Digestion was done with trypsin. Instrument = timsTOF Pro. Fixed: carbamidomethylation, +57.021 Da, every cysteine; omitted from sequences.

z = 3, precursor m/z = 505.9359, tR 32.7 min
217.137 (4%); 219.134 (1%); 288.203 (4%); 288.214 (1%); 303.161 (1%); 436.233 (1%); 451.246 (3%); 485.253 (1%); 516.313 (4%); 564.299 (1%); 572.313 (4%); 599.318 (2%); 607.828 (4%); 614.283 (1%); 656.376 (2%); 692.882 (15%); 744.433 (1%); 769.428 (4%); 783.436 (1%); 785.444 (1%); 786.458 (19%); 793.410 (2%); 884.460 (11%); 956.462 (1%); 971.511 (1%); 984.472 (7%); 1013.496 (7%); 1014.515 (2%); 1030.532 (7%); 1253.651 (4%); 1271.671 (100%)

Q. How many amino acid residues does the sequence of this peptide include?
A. Length: 14 residues.

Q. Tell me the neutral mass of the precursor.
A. The value is 1514.786 Da, the product of (m/z − 1.00728) and 3.

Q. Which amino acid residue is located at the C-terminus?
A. It is arginine (R).

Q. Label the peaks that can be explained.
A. 288.203 y2, 516.313 y4, 786.458 y7, 451.246 y8^2, 1030.532 y9, 572.313 y10^2, 607.828 y11^2, 1271.671 y12, 692.882 y13^2, 769.428 y7-17, 884.460 y8-17, 1013.496 y9-17, 599.318 y11-17^2, 1253.651 y12-18, 217.137 a2

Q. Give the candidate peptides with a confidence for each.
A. MIGALEDGGRVELR
Reliability: 0.99
Next best: nothing close

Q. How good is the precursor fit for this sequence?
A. By calculation the m/z is 505.9364, which means an error of -1.1 ppm.

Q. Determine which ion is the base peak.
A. What appears at m/z 1271.671 is y12, namely the last 12 residues (GALEDGGRVELR), charge 1+.

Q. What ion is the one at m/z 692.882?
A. It is y13^2 at m/z 692.882: the last 13 residues (IGALEDGGRVELR), charge 2+.

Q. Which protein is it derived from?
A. Integration host factor subunit beta (ihfB, B8H6A5), residues 33 to 46.